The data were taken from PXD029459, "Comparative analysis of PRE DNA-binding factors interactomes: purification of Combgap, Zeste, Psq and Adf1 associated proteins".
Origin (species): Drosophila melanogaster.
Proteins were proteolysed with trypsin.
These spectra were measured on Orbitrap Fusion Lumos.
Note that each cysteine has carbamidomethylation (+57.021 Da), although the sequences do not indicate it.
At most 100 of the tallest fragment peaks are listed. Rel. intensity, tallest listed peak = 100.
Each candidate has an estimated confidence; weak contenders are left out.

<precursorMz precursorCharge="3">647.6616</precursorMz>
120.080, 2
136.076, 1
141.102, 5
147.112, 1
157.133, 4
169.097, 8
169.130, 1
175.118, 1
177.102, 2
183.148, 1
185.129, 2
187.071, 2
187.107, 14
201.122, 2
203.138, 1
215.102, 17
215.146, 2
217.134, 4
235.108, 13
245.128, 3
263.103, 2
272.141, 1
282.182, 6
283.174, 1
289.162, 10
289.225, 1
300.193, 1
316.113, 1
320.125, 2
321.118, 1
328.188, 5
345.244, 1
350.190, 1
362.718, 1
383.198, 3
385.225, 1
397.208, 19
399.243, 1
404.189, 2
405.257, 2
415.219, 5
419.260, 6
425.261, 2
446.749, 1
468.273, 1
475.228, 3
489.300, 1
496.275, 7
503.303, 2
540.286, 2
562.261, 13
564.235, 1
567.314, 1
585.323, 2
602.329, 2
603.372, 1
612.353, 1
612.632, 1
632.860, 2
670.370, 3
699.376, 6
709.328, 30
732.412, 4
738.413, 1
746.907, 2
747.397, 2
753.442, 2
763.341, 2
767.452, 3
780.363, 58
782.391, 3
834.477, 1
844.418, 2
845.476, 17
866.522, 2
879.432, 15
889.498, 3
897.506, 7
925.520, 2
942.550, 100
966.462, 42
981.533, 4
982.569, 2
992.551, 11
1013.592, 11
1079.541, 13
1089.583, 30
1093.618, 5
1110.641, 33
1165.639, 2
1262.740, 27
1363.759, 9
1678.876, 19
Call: DFGEETPALDVVKDHLR
Conf.: 0.90
Formula: C85H133N23O29; Monoisotopic mass: 1939.9640 Da; Error: -0.5 ppm; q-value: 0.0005; Species: Drosophila melanogaster; Residues whose order the peaks leave open: D1-F2, P7-L9, V12-K13, H15-L16
Fragment ions: [(120.080, "imm. F"), (175.118, "y(1)"), (235.108, "a(2)"), (263.103, "b(2)"), (320.125, "b(3)"), (425.261, "y(3)"), (540.286, "y(4)"), (746.907, "y(13)²⁺"), (767.452, "y(6)"), (866.522, "y(7)"), (981.533, "y(8)"), (1262.740, "y(11)"), (1363.759, "y(12)"), (1678.876, "y(15)")]
Probably co-isolated: DVLSVAFSADNR (2+), giving b(2) 215.102, y(2) 289.162, b(3) 328.188, y(3) 404.189, b(4) 415.219, y(4) 475.228, y(5) 562.261, b(6) 585.323, y(6) 709.328, y(7) 780.363, y(8) 879.432, y(9) 966.462, y(10) 1079.541